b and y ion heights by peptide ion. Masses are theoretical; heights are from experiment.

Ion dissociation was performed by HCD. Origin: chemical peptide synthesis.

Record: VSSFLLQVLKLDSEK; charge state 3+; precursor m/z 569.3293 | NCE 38
147.1128/69 <y1>
187.1077/70 <b2>
274.1397/2 <b3>
276.1554/28 <y2>
360.2003/3 <y6 2+>
363.1874/62 <y3>
416.7424/2 <y7 2+>
421.2082/1 <b4>
466.2766/7 <y8 2+>
478.2144/45 <y4>
530.3058/29 <y9 2+>
534.2922/2 <b5>
586.8479/51 <y10 2+>
591.2985/79 <y5>
643.3900/35 <y11 2+>
716.9241/10 <y12 2+>
719.3934/78 <y6>
760.4401/14 <y13 2+>
775.4349/5 <b7>
803.9562/10 <y14 2+>
832.4775/100 <y7>
931.5459/88 <y8>
1059.6045/61 <y9>
1172.6885/57 <y10>
1285.7726/13 <y11>
1432.8409/2 <y12>

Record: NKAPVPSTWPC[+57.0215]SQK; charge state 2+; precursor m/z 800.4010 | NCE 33
147.1128/4 <y1>
243.1452/48 <b2>
275.1714/2 <y2>
314.1823/73 <b3>
362.2034/5 <y3>
411.2350/2 <b4>
510.3035/16 <b5>
522.2341/3 <y4>
545.7529/14 <y9 2+>
619.2868/93 <y5>
679.3321/2 <y12 2+>
743.3796/3 <y13 2+>
795.4359/1 <b8>
805.3661/14 <y6>
906.4138/8 <y7>
981.5153/3 <b9>
993.4459/5 <y8>
1090.4987/100 <y9>
1189.5670/6 <y10>
1286.6198/79 <y11>
1357.6569/20 <y12>

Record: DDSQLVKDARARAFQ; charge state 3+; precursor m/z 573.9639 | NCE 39
147.0764/18 <y1>
231.0612/29 <b2>
294.1448/4 <y2>
318.0932/6 <b3>
410.2328/100 <y7 2+>
446.1518/5 <b4>
467.7463/8 <y8 2+>
531.7938/15 <y9 2+>
559.2358/3 <b5>
581.3280/42 <y10 2+>
592.3202/7 <y5>
637.8701/58 <y11 2+>
701.8993/14 <y12 2+>
745.4153/20 <y13 2+>
786.3992/2 <b7>
802.9288/6 <y14 2+>
819.4584/3 <y7>
901.4261/3 <b8>
934.4854/2 <y8>

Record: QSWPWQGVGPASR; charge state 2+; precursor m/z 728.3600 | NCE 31
175.1190/4 <y1>
216.0979/11 <b2>
262.1510/2 <y2>
402.1772/16 <b3>
430.2408/7 <y4>
479.2487/2 <y9 2+>
487.2623/28 <y5>
527.7751/31 <y10 2+>
586.3307/5 <y6>
620.8147/19 <y11 2+>
643.3522/42 <y7>
771.4108/23 <y8>
957.4901/14 <y9>
1054.5428/100 <y10>
1240.6222/7 <y11>

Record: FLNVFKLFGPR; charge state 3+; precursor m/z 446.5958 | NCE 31
261.1598/21 <b2>
272.1717/7 <y2>
329.1932/51 <y3>
359.2239/13 <y6 2+>
375.2027/18 <b3>
432.7581/41 <y7 2+>
474.2711/8 <b4>
476.2616/91 <y4>
482.2924/14 <y8 2+>
539.3138/59 <y9 2+>
589.3456/100 <y5>
595.8558/20 <y10 2+>
717.4406/65 <y6>
864.5090/97 <y7>
963.5775/15 <y8>

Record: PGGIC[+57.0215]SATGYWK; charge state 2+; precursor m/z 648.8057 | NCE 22
147.1128/20 <y1>
325.1870/40 <b4>
333.1921/20 <y2>
812.3937/40 <y7>
964.4193/20 <b10>
972.4244/100 <y8>
1142.5299/40 <y10>
1199.5514/40 <y11>

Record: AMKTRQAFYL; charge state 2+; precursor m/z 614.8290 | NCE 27
132.1019/11 <y1>
203.0849/14 <b2>
295.1652/64 <y2>
394.2158/7 <b7 2+>
432.2275/11 <b4>
442.2336/7 <y3>
467.7500/43 <b8 2+>
513.7902/50 <y8 2+>
549.2817/100 <b9 2+>
579.3104/14 <y9 2+>
588.3286/4 <b5>
716.3872/7 <b6>
787.4243/32 <b7>
797.4304/11 <y6>
898.4781/46 <y7>
934.4927/89 <b8>
1026.5731/39 <y8>
1097.5560/14 <b9>

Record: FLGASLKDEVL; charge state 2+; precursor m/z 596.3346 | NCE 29
132.1019/44 <y1>
231.1703/14 <y2>
261.1598/77 <b2>
318.1812/33 <b3>
389.2183/7 <b4>
476.2504/4 <b5>
481.2531/10 <b9 2+>
522.8004/2 <y10 2+>
530.7873/3 <b10 2+>
589.3344/4 <b6>
603.3348/16 <y5>
716.4189/11 <y6>
717.4294/4 <b7>
803.4509/23 <y7>
832.4564/3 <b8>
874.4880/8 <y8>
931.5095/100 <y9>
961.4989/52 <b9>
1044.5935/8 <y10>
1060.5674/26 <b10>

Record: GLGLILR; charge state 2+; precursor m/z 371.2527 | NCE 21
171.1128/22 <b2>
175.1190/3 <y1>
228.1343/8 <b3>
288.2030/6 <y2>
341.2183/3 <b4>
342.7420/2 <y6 2+>
401.2871/21 <y3>
514.3712/6 <y4>
571.3926/100 <y5>

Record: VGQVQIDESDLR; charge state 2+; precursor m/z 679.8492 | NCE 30
157.0972/6 <b2>
285.1557/100 <b3>
288.2030/40 <y2>
384.2242/24 <b4>
490.2620/14 <y4>
512.2827/10 <b5>
619.3046/19 <y5>
625.3668/6 <b6>
734.3315/63 <y6>
847.4156/76 <y7>
975.4742/95 <y8>
1074.5426/59 <y9>
1259.6227/5 <y11>

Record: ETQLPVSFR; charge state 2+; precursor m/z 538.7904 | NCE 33
175.1190/5 <y1>
231.0975/1 <b2>
303.1739/6 <y5 2+>
322.1874/2 <y2>
359.1561/6 <b3>
409.2194/8 <y3>
472.2402/1 <b4>
508.2878/4 <y4>
605.3406/100 <y5>
718.4246/16 <y6>
846.4832/7 <y7>